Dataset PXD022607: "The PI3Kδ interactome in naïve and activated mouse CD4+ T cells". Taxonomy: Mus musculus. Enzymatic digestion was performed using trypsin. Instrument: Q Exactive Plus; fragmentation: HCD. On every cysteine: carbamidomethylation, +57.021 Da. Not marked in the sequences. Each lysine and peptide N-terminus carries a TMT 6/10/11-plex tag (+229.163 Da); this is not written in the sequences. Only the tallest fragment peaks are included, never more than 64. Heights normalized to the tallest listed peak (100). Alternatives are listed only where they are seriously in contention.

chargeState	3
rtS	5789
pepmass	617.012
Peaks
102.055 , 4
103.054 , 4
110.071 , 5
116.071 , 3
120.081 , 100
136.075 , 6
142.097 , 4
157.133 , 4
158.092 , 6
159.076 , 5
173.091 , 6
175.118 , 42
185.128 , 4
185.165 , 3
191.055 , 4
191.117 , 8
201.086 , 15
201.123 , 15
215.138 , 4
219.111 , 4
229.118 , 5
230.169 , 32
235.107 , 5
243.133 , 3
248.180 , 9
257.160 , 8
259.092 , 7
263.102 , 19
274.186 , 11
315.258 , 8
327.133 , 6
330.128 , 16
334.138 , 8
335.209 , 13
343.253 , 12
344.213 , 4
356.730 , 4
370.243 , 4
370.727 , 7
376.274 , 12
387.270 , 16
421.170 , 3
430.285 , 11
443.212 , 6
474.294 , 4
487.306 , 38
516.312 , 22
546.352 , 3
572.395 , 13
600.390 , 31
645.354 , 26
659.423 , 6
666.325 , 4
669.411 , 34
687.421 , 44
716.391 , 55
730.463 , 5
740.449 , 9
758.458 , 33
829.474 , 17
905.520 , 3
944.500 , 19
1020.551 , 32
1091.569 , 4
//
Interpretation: LSGLSAFDIAEELVR - very high, 99%
Theoretical neutral mass: 1848.0196 Da
Intensity explained: 89%
Cleavages seen: 14 of 14
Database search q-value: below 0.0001
Protein match: Methyl-CpG-binding domain protein 3 (Mbd3, Q9Z2D8)
Position in protein: 143-157
Protein's organism: Mus musculus
Order not shown by the fragments: none
Marked peaks:
102.055 immonium E
120.081 immonium F
157.133 int IA-CO
158.092 y1-NH3
159.076 int SA
173.091 int AE-CO
175.118 y1
185.128 int IA
191.117 int AF-CO
201.086 int AE
201.123 int LS
215.138 int EL-CO
219.111 int AF
229.118 int DI
230.169 whole tag
235.107 int FD-CO
243.133 int EL
257.160 y2-NH3
259.092 int EE
263.102 int FD
274.186 y2
315.258 a1
330.128 int AEE
334.138 int AFD
343.253 b1
370.243 y3-NH3
387.270 y3
421.170 int SAFD
430.285 b2
443.212 int IAEE
487.306 b3
516.312 y4
572.395 a4
600.390 b4
645.354 y5
659.423 a5
669.411 b5-H2O
687.421 b5
716.391 y6
730.463 a6
740.449 b6-H2O
758.458 b6
829.474 y7
905.520 b7
944.500 y8
1020.551 b8
1091.569 y9